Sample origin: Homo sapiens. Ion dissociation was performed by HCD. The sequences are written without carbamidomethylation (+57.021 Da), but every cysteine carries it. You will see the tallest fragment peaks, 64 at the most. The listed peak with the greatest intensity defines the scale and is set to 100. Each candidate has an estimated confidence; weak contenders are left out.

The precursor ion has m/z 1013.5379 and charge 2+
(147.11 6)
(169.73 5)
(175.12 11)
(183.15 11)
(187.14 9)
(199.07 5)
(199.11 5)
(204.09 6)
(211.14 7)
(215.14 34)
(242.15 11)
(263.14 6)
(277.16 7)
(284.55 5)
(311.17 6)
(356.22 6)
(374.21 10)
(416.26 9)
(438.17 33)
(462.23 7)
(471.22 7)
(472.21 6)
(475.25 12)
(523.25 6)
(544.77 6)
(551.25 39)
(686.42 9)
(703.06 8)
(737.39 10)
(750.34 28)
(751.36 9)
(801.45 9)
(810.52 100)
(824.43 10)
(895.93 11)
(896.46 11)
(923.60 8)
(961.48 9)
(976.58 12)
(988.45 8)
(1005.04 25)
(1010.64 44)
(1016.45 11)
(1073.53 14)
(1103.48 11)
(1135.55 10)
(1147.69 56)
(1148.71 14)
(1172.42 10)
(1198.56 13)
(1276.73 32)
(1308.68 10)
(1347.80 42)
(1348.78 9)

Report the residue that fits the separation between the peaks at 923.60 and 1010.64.
Taking the difference yields 87.04, in agreement with serine (S), residue mass 87.03.

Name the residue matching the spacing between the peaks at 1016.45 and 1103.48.
Gap 87.03: serine (S), residue mass 87.03.

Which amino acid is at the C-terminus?
Arginine, symbol R.

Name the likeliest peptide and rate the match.
(pyro)-QYYLQAEHSLPALIQIR - 0.99

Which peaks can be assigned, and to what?
175.12 y1, 183.15 internal LP-CO, 211.14 internal LP, 242.15 internal LQ, 277.16 internal YL, 416.26 y3, 438.17 b3, 551.25 b4, 750.34 b6, 810.52 y7, 923.60 y8, 988.45 a8, 1005.04 precursor-NH3++, 1010.64 y9, 1016.45 b8, 1103.48 b9, 1147.69 y10, 1198.56 b10-H2O, 1276.73 y11